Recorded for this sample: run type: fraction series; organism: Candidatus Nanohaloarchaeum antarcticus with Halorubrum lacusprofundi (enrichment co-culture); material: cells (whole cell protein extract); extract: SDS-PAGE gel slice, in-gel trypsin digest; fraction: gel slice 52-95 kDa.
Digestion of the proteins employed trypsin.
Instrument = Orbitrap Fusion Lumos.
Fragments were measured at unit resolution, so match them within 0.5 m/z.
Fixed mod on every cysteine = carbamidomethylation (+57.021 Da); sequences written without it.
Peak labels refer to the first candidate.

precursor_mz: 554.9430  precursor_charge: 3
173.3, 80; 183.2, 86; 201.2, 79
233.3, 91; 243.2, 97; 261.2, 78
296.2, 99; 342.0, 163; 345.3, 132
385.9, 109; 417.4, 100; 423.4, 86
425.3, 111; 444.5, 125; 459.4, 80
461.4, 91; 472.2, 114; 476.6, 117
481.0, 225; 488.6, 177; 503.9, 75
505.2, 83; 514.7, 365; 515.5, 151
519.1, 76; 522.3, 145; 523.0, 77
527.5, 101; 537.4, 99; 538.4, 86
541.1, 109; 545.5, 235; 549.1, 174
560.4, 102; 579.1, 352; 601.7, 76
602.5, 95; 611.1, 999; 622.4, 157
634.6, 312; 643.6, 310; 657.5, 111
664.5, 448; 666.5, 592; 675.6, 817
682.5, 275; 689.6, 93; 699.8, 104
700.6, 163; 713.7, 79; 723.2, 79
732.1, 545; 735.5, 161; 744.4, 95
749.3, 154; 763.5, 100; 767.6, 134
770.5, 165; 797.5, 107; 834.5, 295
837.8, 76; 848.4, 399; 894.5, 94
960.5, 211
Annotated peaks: 417.4 y3; 545.5 y4; 682.5 y5; 342.0 y5++; 797.5 y6; 960.5 y7; 481.0 y7++; 611.1 y9++; 675.6 y10++; 732.1 y11++; 488.6 y11+++; 767.6 y12++; 201.2 b2; 527.5 y4-H2O; 666.5 y10-H2O++; 723.2 y11-H2O++; 183.2 b2-H2O; 296.2 b3-H2O; 173.3 a2; 549.1 prec-H2O+++
Assignment: EALELM[Oxidation]YDHKIER
Match probability: 99%
Lower-ranked matches: none
Monoisotopic mass: 1661.8083 Da
Precursor mass error: -0.7 ppm
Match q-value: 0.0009
Order not shown by the fragments: L5-M6, I11-R13